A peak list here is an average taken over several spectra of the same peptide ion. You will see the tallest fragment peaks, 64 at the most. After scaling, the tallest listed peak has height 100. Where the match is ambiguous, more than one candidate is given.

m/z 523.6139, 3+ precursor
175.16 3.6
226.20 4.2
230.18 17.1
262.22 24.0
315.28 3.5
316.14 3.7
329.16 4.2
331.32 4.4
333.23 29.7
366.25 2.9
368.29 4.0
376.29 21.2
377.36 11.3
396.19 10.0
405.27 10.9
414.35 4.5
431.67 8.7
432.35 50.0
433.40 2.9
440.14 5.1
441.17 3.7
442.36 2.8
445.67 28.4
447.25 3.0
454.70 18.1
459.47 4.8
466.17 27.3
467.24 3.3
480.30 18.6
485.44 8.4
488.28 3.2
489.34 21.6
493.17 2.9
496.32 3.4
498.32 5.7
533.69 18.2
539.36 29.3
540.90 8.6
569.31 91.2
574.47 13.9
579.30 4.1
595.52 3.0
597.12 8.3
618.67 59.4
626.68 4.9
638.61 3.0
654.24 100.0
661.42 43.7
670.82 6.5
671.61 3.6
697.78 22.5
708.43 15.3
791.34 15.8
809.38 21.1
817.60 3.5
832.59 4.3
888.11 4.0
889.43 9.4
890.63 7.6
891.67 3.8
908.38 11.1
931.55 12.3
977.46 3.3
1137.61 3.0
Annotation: 654.24 is b10++, 569.31 is b8++, 618.67 is b9++, 432.35 is y4, 661.42 is y7, 333.23 is y3, 262.22 is y2, 697.78 is b11++, 489.34 is b6-H2O++, 809.38 is b4, 533.69 is b7++, 708.43 is b3, 574.47 is y6, 908.38 is b5, 405.27 is b4++, 431.67 is y9++, 485.44 is y5-H2O, 498.32 is b6++, 414.35 is y4-H2O, 331.32 is y7++, 579.30 is b2, 175.16 is y1, 315.28 is y3-H2O, 1137.61 is b8, 433.40 is y4 isotope
Plausible peptides:
#1 (+229.16)-WYETVSAAVASR - firm, 99%
Formula: C68[13C]4H110N17[15N]O21
Matched intensity: 63%
Cleavages seen: 10 of 11
Residues whose order the peaks leave open: W1-Y2

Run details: Sample origin: Zea mays. How were the ions fragmented? By CID. Fragment masses are of low resolution, good to about 0.5 m/z.